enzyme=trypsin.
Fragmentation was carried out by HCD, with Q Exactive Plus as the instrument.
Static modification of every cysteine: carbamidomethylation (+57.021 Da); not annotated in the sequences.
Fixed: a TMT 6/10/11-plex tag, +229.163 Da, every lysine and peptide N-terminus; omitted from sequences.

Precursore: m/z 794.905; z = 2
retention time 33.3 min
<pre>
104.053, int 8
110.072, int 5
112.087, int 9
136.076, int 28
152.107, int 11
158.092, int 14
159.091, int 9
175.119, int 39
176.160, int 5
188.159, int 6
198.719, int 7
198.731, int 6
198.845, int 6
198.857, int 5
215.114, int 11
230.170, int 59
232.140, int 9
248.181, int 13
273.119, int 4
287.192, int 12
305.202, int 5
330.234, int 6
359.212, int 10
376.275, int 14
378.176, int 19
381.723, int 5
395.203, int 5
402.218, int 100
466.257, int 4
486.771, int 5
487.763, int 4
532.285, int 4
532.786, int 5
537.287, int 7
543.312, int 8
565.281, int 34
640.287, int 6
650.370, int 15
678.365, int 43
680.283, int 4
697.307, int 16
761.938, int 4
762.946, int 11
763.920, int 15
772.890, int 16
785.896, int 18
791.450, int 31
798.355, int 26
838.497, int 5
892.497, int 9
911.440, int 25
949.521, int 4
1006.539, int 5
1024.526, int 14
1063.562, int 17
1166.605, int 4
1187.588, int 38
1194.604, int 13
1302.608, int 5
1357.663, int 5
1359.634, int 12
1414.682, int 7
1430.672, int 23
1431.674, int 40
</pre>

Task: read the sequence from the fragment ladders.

Precursor: m/z 794.905; charge: 2+; neutral mass: 1587.795 Da.

y-ion ladder, read starting at the C-terminus, from H2O plus a proton (19.018):
y1 175.119: +156.101 = R
y2 232.140: +57.021 = G
y3 395.203: +163.063 = Y
y(n) 640.287: +245.084 = perhaps M + N (order unknown)
y(n) 697.307: +57.020 = G
y(n) 798.355: +101.048 = T
y(n) 911.440: +113.085 = L/I
y(n) 1024.526: +113.086 = L/I
y(n) 1187.588: +163.062 = Y
y(n) 1302.608: +115.020 = D
Step from the last y ion to MH+: 286.19 = G with the terminal +229.16

b ladder from the N-terminus, baseline proton = 1.007:
b1 287.192: +286.185 = G with the terminal +229.16
b2 402.218: +115.026 = D
b3 565.281: +163.063 = Y
b4 678.365: +113.084 = L/I
b5 791.450: +113.085 = L/I
b6 892.497: +101.047 = T
b7 949.521: +57.024 = G
b8 1006.539: +57.018 = G
b9 1063.562: +57.023 = G
b10 1194.604: +131.042 = M
b11 1357.663: +163.059 = Y
b12 1414.682: +57.019 = G
Between the last b ion and the whole peptide (MH+ - H2O): 156.11 = R

Peptide match GDYIITGGGMYGR; calc. mass 1587.792 Da. Caveat: nothing in these steps tells L from I.

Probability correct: 0.99
Ions assigned: y1 = 175.119, y2 = 232.140, y3 = 395.203, y6 = 640.287, y7 = 697.307, y8 = 798.355, y9 = 911.440, y10 = 1024.526, y11 = 1187.588, y12 = 1302.608, b1 = 287.192, b2 = 402.218, b3 = 565.281, b4 = 678.365, b5 = 791.450, b6 = 892.497, b7 = 949.521, b8 = 1006.539, b9 = 1063.562, b10 = 1194.604, b11 = 1357.663, b12 = 1414.682, y1-17 = 158.092, y2-17 = 215.114, y3-17 = 378.176, y7-17 = 680.283, a3 = 537.287, a4 = 650.370, a10 = 1166.605, prec-18^2 = 785.896, internal TGGG = 273.119, imm M = 104.053, imm R-17 = 112.087, imm Y = 136.076, tag ion = 230.170